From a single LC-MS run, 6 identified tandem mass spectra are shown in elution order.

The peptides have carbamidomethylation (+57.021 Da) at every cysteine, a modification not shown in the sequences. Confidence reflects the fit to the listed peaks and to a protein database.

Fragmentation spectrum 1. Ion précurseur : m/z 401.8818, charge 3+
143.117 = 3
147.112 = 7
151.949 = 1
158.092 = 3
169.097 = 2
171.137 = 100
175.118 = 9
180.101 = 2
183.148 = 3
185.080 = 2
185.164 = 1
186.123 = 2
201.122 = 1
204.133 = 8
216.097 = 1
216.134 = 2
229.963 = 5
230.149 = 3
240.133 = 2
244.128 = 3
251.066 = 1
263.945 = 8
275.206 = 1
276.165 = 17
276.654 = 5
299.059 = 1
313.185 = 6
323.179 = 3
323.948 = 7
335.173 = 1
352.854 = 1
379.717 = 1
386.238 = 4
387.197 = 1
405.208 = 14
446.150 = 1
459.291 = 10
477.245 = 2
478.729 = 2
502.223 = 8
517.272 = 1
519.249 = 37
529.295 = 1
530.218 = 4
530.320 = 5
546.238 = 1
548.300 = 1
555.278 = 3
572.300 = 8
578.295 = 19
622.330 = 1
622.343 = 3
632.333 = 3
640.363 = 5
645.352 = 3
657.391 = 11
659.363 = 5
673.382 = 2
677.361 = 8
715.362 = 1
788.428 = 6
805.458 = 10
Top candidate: KKEDALNETR, probability 0.99
Assignments: 175.118 y1, 276.165 y2, 405.208 y3, 519.249 y4, 632.333 y5, 386.238 b3, 572.300 b5, 158.092 y1-NH3, 387.197 y3-H2O, 502.223 y4-NH3, 555.278 b5-NH3

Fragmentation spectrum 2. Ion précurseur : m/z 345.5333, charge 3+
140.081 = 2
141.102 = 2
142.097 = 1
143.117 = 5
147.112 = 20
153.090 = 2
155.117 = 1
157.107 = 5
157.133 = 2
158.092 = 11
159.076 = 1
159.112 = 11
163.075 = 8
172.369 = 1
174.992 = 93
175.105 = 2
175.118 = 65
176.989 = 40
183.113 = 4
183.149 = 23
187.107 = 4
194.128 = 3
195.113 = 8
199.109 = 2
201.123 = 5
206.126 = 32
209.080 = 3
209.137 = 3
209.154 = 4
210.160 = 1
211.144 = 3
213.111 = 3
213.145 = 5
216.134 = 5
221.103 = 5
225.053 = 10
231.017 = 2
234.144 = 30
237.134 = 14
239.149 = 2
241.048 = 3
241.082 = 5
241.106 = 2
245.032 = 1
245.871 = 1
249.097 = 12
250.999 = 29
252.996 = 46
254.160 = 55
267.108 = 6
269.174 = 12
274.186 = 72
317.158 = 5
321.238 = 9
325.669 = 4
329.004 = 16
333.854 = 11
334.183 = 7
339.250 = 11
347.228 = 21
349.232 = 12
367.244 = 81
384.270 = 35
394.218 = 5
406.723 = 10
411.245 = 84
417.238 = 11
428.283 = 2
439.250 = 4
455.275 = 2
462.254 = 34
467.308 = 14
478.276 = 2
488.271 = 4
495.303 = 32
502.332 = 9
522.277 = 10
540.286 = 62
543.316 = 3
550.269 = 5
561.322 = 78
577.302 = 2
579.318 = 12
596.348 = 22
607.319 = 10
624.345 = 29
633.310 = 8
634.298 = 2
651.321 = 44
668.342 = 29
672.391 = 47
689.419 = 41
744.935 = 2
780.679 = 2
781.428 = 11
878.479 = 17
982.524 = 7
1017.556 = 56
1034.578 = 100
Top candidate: RPLQEHVR, probability 0.99
Assignments: 175.118 y1, 274.186 y2, 411.245 y3, 206.126 y3^2, 540.286 y4, 668.342 y5, 781.428 y6, 878.479 y7, 254.160 b2, 367.244 b3, 495.303 b4, 624.345 b5, 157.107 y1-H2O, 158.092 y1-NH3, 394.218 y3-NH3, 522.277 y4-H2O, 651.321 y5-NH3, 325.669 y5-H2O^2, 237.134 b2-NH3, 349.232 b3-H2O, 478.276 b4-NH3, 239.149 b4-H2O^2, 607.319 b5-NH3, 339.250 a3, 467.308 a4, 596.348 a5, 1034.578 precursor, 183.149 internal PL-CO, 211.144 internal PL, 249.097 internal EH-H2O, 267.108 internal EH

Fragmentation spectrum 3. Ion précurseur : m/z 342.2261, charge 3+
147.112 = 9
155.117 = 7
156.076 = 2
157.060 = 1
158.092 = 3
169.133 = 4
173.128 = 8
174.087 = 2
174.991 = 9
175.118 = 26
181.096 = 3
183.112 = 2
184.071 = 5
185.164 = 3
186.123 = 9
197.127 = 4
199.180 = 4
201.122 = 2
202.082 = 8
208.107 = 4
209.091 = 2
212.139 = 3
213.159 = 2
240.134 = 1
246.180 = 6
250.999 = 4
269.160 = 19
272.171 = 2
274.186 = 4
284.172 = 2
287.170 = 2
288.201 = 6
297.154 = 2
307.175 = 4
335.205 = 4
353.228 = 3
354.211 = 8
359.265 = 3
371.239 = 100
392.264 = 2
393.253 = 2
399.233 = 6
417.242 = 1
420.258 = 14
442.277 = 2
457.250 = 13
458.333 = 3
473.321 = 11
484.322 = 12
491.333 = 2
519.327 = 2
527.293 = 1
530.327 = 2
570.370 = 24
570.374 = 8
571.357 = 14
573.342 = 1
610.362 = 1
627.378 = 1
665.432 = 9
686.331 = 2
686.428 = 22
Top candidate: KGGKGLLPVR, probability 0.99
Assignments: 175.118 y1, 274.186 y2, 484.322 y4, 186.123 b2, 371.239 b4, 158.092 y1-NH3, 353.228 b4-H2O, 354.211 b4-NH3

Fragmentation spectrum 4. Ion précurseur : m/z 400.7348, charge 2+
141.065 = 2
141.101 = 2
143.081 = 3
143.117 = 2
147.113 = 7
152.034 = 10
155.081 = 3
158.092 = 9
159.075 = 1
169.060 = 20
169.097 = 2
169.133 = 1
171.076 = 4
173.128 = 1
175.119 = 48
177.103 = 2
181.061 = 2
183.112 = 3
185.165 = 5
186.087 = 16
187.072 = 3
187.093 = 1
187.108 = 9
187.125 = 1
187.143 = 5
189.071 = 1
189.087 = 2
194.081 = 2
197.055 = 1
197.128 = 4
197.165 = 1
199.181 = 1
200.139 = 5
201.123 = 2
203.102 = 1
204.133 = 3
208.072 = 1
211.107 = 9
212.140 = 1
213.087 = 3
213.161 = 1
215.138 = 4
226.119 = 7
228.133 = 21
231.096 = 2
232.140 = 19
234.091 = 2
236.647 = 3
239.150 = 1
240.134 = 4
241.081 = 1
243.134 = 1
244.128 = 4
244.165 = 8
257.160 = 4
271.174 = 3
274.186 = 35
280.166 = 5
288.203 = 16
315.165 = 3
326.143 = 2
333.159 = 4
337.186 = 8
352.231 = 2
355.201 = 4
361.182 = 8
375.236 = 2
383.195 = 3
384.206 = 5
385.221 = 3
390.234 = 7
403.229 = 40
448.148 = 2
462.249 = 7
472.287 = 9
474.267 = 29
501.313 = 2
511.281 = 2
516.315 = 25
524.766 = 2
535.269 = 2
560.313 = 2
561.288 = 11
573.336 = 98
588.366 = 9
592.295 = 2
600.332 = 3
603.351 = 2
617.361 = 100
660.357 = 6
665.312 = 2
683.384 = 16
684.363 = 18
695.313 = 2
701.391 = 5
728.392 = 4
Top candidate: VQVIEGR, probability 0.99
Assignments: 175.119 y1, 232.140 y2, 361.182 y3, 474.267 y4, 573.336 y5, 701.391 y6, 228.133 b2, 158.092 y1-NH3, 683.384 y6-H2O, 684.363 y6-NH3, 211.107 b2-NH3, 200.139 a2

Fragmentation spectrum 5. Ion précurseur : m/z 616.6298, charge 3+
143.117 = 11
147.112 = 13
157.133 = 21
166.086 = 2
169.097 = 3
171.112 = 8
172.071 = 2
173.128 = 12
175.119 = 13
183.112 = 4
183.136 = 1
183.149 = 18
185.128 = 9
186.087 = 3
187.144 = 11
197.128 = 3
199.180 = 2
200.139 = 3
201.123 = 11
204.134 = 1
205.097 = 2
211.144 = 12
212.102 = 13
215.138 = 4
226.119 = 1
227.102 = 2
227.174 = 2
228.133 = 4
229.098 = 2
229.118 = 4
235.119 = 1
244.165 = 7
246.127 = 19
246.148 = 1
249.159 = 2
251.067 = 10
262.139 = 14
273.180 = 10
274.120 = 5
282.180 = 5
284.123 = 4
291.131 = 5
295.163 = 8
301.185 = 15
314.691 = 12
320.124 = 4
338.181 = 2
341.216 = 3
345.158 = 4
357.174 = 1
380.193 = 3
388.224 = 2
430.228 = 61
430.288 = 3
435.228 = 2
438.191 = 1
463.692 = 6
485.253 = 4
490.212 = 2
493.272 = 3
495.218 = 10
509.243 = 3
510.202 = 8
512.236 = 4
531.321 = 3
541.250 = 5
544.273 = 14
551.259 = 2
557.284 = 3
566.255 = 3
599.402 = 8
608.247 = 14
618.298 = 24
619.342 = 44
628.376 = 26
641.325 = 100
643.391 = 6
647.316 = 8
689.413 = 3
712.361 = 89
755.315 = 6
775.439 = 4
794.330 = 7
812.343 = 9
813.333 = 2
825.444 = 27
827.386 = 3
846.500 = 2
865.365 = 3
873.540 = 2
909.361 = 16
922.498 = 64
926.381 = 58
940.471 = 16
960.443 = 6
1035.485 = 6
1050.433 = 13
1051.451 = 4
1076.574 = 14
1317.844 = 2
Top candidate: CKDGFFGNPLAPNPADK, probability 0.99
Assignments: 147.112 y1, 262.139 y2, 430.228 y4, 544.273 y5, 641.325 y6, 712.361 y7, 825.444 y8, 922.498 y9, 608.247 b5, 755.315 b6, 812.343 b7, 926.381 b8, 463.692 b8^2, 794.330 b7-H2O, 909.361 b8-NH3, 157.133 internal LA-CO, 169.097 internal AP, 172.071 internal GN, 183.149 internal PL-CO, 185.128 internal LA, 205.097 internal GF, 211.144 internal PL, 212.102 internal NP, 282.180 internal PLA, 284.123 internal PAD, 320.124 internal DGF, 380.193 internal APNP, 493.272 internal PLAPN, 495.218 internal PNPAD

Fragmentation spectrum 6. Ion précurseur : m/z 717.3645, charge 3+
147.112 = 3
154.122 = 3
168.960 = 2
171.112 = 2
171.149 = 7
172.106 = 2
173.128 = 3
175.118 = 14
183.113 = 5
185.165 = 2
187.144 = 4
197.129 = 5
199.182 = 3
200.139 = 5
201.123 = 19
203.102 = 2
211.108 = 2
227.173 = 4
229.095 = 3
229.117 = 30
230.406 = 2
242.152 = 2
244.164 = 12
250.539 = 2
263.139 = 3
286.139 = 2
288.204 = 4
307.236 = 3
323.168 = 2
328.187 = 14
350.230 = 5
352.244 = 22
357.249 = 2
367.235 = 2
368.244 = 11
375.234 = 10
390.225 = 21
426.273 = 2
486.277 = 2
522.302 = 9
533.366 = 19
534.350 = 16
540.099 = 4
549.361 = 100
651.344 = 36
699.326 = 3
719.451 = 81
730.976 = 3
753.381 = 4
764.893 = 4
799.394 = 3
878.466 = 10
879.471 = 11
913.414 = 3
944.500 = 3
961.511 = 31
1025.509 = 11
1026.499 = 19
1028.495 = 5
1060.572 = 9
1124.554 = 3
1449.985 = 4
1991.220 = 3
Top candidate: VEVLDENNLVM(ox)NLEFSIR, probability 0.99
Assignments: 175.118 y1, 288.204 y2, 375.234 y3, 522.302 y4, 651.344 y5, 878.466 y7, 1025.509 y8, 1124.554 y9, 229.117 b2, 328.187 b3, 799.394 b7, 913.414 b8, 1026.499 b9, 961.511 y8-CH4SO, 1060.572 y9-CH4SO, 211.108 b2-H2O, 201.123 a2, 879.471 y7 13C

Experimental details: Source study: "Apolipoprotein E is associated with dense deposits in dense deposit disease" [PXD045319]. Sampled organism(s): Homo sapiens. Experimental condition: material: laser-microdissected glomeruli (FFPE kidney biopsy); clinical group: dense deposit disease. The digest was prepared with trypsin.